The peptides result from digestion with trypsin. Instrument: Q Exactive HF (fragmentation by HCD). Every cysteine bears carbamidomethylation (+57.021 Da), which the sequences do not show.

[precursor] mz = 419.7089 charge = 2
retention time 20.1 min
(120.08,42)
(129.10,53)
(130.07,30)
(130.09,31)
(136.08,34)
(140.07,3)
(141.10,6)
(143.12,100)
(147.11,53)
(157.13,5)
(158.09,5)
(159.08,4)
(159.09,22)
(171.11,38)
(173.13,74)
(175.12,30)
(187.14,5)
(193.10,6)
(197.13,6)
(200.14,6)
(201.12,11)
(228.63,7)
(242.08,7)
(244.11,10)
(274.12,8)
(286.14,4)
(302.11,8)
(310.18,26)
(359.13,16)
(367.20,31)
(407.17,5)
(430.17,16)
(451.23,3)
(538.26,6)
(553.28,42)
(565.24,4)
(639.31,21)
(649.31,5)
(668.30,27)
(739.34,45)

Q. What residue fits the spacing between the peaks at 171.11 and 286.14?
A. The gap comes to 115.03. The residue that fits is aspartate (D), residue mass 115.03.

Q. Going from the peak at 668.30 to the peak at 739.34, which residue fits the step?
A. For a gap of 71.04, the match is alanine (A), with residue mass 71.04.

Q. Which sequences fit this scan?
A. {"VADWGYK": "99%"}

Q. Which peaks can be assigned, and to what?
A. 129.10 is y1-18 | 130.09 is y1-17 | 136.08 is immonium Y | 143.12 is a2 | 147.11 is y1 | 159.09 is immonium W | 171.11 is b2 | 244.11 is internal WG | 274.12 is internal DW-28 | 286.14 is b3 | 302.11 is internal DW | 310.18 is y2 | 359.13 is internal DWG | 367.20 is y3 | 407.17 is internal WGY | 430.17 is internal ADWG | 553.28 is y4 | 668.30 is y5 | 739.34 is y6

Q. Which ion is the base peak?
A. m/z 143.12 represents a2, namely the first 2 residues (VA), charge 1+, minus CO.

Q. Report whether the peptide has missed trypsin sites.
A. It has none.